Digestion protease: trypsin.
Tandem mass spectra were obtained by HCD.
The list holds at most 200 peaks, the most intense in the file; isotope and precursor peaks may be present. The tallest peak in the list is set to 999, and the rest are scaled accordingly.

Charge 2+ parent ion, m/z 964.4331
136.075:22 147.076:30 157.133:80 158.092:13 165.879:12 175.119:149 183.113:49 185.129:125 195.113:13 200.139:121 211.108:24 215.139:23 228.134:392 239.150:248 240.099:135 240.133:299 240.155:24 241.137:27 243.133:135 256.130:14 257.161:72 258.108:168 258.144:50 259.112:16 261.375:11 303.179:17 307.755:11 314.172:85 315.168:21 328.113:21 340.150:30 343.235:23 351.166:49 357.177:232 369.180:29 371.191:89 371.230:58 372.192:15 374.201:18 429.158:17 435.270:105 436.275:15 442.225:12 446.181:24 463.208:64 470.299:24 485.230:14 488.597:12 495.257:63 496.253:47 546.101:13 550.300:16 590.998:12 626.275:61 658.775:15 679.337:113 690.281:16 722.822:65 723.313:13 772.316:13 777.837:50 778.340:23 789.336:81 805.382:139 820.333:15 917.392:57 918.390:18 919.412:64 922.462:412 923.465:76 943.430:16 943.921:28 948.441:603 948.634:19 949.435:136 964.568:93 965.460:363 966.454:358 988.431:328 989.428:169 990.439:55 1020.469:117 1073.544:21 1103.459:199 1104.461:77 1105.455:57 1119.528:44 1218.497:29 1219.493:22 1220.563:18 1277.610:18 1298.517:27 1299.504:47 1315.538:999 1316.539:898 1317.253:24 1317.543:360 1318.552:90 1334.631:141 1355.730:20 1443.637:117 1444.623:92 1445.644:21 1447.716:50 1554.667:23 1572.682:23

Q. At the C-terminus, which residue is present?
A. Residue: arginine (R).

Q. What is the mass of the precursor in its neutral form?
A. Evaluating 2 × (m/z − 1.00728) gives 1926.852 Da.

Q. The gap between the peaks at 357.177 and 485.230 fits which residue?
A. gap=128.053; residue=glutamine (Q); residue mass=128.059

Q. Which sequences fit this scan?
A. [Carbamyl]-ALEQKPDDAQYYC[Carbamidomethyl]QR 0.99

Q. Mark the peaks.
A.
136.075,immonium Y
158.092,y1-NH3
175.119,y1
200.139,a2
215.139,internal LE-CO
228.134,b2
240.099,internal EQ-H2O
243.133,internal LE
257.161,internal QK
258.108,internal EQ
259.112,internal EQ 13C
303.179,y2
328.113,internal PDD
357.177,b3
371.191,internal LEQ
372.192,internal LEQ 13C
446.181,y3-NH3
463.208,y3
485.230,b4
626.275,y4
772.316,y5-NH3
777.837,y12-NH3++
778.340,y12-NH3++ 13C
789.336,y5
917.392,y6
918.390,y6 13C
988.431,y7
989.428,y7 13C
990.439,y7 13C2
1103.459,y8
1104.461,y8 13C
1105.455,y8 13C2
1218.497,y9
1219.493,y9 13C
1298.517,y10-NH3
1315.538,y10
1316.539,y10 13C
1317.543,y10 13C2
1318.552,y10 13C3
1443.637,y11
1554.667,y12-NH3

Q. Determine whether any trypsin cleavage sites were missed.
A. Missed cleavages: none.

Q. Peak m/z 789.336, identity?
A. Identity of m/z 789.336: y5 - the last 5 residues (YYCQR), charge 1+.

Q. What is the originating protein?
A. Protein SGT1 homolog (SUGT1, Q9Y2Z0), residues 37 to 51.

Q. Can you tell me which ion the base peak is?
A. What appears at m/z 1315.538 is y10, namely the last 10 residues (PDDAQYYCQR), charge 1+.